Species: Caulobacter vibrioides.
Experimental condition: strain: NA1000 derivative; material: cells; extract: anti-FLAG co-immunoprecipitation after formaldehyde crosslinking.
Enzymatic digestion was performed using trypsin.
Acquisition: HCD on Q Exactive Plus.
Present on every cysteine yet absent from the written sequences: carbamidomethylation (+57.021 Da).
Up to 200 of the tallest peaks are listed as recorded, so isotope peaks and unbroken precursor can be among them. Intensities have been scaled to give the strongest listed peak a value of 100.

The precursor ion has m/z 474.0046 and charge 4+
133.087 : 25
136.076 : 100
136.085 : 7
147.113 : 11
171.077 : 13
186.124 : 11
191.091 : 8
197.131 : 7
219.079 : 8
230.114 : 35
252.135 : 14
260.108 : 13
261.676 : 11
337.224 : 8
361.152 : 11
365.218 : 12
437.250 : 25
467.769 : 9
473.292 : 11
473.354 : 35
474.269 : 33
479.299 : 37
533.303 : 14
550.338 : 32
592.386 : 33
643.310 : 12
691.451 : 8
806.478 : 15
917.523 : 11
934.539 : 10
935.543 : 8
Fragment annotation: y1 147.113, y4 479.299, y5 592.386, y6 691.451, y7 806.478, y8 934.539, y8++ 467.769, b2 186.124, b5 437.250, b6 550.338, y8-NH3 917.523, b3-H2O++ 133.087, b6-NH3 533.303, internal PPG 252.135, internal MQ 260.108, internal PPGL 365.218, internal PPGLYD 643.310, imm Y 136.076, y8 iso1 935.543
Top candidate: GKPPGLYDMQDVLGFKK
Chance of being right: 99%
Calculated monoisotopic mass: 1891.9866 Da
Mass error: +1.4 ppm
Matched intensity: 68%
Cleavages seen: 9 of 16
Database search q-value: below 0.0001
Protein: 4-hydroxy-tetrahydrodipicolinate reductase (dapB, Q9A2L1)
Organism: Caulobacter vibrioides
Precursor neutral mass: 1891.989 Da
Order not shown by the fragments: G1-K2, P3-G5, Y7-M9, G14-K16